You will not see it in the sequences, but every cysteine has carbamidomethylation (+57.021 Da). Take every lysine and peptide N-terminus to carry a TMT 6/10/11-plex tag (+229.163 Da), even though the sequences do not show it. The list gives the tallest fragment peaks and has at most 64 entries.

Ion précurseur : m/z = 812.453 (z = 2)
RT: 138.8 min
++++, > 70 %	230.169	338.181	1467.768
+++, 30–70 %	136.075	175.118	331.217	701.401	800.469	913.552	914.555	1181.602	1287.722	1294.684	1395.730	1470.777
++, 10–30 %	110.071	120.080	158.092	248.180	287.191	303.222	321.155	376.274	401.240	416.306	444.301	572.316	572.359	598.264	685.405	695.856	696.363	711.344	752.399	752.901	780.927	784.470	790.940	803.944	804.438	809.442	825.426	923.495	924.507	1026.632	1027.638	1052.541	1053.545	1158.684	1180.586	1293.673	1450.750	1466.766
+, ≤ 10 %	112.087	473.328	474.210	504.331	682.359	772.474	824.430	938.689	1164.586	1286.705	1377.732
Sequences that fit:
#1 TLQEVLIMEYR (0.99)
Mods: only the fixed ones; Molecular formula: C70[13C]4H123N16[15N]O21S; Intensity explained: 45%; Bond coverage: 9 of 10; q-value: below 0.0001; From protein: 3-hydroxyisobutyryl-CoA hydrolase (HIBCH, A0ABI7ZCK7); Residues: 353-363; Species: Felis catus
Ion assignments: 112.09 (immonium R-NH3); 136.08 (immonium Y); 158.09 (y1-NH3); 175.12 (y1); 230.17 (cleaved tag); 303.22 (a1); 321.16 (y2-NH3); 331.22 (b1); 338.18 (y2); 416.31 (a2); 444.30 (b2); 572.36 (b3); 598.26 (y4); 701.40 (b4); 711.34 (y5); 772.47 (a5); 800.47 (b5); 824.43 (y6); 913.55 (b6); 923.50 (y7); 1026.63 (b7); 1052.54 (y8); 1293.67 (y10)

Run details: Taxon: Felis catus. Sample details: material: kidney cortex. The proteins were cleaved with trypsin. Tandem mass spectra were obtained on Orbitrap Fusion Lumos.